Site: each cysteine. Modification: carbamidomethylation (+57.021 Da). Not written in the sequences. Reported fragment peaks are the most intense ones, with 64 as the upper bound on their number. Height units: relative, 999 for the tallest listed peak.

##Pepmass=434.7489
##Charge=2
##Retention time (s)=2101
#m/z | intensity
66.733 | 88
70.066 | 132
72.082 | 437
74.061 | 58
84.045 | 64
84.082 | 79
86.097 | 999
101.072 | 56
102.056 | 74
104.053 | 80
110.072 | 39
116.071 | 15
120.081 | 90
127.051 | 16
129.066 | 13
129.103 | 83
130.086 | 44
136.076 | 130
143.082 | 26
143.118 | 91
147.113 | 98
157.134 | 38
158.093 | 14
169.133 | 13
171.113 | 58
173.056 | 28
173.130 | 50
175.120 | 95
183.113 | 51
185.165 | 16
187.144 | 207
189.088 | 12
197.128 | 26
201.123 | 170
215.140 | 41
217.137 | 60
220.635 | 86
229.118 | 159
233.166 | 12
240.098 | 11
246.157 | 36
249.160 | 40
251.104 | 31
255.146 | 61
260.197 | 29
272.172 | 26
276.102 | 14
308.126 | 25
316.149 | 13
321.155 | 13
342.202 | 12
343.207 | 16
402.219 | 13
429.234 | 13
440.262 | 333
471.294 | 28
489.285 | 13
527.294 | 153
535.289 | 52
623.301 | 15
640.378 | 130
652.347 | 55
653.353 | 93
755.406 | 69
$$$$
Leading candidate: LDLSPAPR, very strong, 99%
Mods: none
Molecular formula: C38H65N11O12
Calculated monoisotopic mass: 867.4814 Da
Cleavages seen: 7 of 7
Source protein: Smr protein/MutS2 (Pden_2787, A1B5S7)
Position in protein: 75-82
Neutral mass: 867.483 Da
Residues whose order the peaks leave open: none
Labelled peaks: P immonium (70.066), L/I immonium (86.097), y1-NH3 (158.093), y1 (175.120), a2 (201.123), y4(2+) (220.635), b2 (229.118), y2-NH3 (255.146), y2 (272.172), int DLS (316.149), b3 (342.202), y3 (343.207), b4 (429.234), y4 (440.262), y5 (527.294), y6 (640.378), y7 (755.406)

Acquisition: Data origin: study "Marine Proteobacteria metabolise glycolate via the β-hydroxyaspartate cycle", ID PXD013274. Organism(s): Paracoccus denitrificans PD1222. Experimental condition: strain: PD1222; material: cells; time: mid-exponential phase; extract: SDS lysate, tryptic peptides (SP3). For digestion, trypsin was used. The measurements were made on Q Exactive.